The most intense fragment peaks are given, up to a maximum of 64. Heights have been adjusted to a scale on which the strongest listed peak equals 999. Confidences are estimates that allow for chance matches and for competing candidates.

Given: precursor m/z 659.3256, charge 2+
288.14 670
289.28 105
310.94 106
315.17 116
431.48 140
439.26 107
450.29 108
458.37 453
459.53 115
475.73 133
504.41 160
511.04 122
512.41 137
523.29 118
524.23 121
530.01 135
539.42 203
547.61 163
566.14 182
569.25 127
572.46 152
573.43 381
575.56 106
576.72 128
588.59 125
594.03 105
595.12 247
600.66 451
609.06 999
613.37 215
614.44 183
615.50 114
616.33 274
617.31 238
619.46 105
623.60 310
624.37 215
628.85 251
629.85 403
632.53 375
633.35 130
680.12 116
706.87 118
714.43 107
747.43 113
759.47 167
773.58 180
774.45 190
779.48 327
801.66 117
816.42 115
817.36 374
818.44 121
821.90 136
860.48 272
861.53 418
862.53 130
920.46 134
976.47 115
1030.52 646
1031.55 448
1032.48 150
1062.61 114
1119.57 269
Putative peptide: TPGSDTWDLAVR
Confidence: 0.99
PTMs: none
Formula: C57H88N16O20
Theoretical neutral mass: 1316.6361 Da
Residues whose order the peaks leave open: S4-D5, L9-R12
Labelled peaks: 315.17 = a4 | 458.37 = y4 | 459.53 = y4 isotope | 573.43 = y5 | 609.06 = y11++ | 759.47 = y6 | 860.48 = y7 | 1062.61 = y9 | 1119.57 = y10

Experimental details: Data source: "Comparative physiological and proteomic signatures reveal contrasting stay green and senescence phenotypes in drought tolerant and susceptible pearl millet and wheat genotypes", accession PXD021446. Species in the dataset: Triticum aestivum and [Pennisetum] glaucum subsp. monodii. SDS/phenol protein extraction, SDS-PAGE pre-fractionation, in-gel trypsin digestion; 1 µg peptides on EASY-Spray C18 50 cm column, 90 min gradient, nESI-MS/MS on LTQ Orbitrap Elite, top-20 CID data-dependent acquisition; NSAF label-free quantification. Recorded for this sample: extract: total protein, SDS-PAGE pre-fractionated, in-gel tryptic digest. The sample was digested using trypsin. MS instrument: LTQ Orbitrap Elite | fragmentation: CID. Fragment masses are of low resolution, good to about 0.5 m/z.